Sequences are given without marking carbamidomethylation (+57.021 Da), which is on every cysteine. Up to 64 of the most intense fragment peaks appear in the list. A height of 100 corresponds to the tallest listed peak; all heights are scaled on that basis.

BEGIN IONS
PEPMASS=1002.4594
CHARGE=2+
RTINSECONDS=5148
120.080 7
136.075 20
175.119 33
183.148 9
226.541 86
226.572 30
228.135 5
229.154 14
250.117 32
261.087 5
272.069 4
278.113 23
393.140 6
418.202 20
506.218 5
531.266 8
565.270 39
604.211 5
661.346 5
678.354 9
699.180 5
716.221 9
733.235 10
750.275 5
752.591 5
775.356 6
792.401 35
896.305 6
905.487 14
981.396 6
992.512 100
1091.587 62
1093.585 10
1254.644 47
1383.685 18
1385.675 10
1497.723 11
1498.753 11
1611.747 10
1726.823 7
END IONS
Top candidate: NYDNNEYVSINIFGADR 99%
Mods: none; Monoisotopic mass: 2002.9021 Da; Error: +1.1 ppm; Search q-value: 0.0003; Protein: ABC transporter permease (CBS1_06685, A0ABX5QSN2); Location: 335-351; Organism: Fervidobacterium changbaicum; Stretches of unproven order: N1-Y2, G14-D16
Ion assignments: {"120.08": "imm F", "136.08": "imm Y", "175.12": "y1", "228.14": "internal-IN", "250.12": "a2", "261.09": "b2-NH3", "278.11": "b2", "393.14": "b3", "418.20": "y4", "565.27": "y5", "678.35": "y6", "733.24": "b6-NH3", "750.28": "b6", "792.40": "y7", "896.31": "b7-NH3", "905.49": "y8", "992.51": "y9", "1091.59": "y10", "1254.64": "y11", "1383.69": "y12", "1497.72": "y13", "1611.75": "y14", "1726.82": "y15"}

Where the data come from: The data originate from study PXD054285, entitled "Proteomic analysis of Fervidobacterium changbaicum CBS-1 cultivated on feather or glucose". Sample species: Fervidobacterium changbaicum. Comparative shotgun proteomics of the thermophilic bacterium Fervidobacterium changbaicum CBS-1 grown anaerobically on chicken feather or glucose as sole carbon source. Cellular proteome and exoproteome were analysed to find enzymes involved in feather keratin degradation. Conditions of this sample: strain: CBS-1; genome: CP026721. The protein sample was treated with trypsin for digestion. Data were collected on Orbitrap Exploris 480.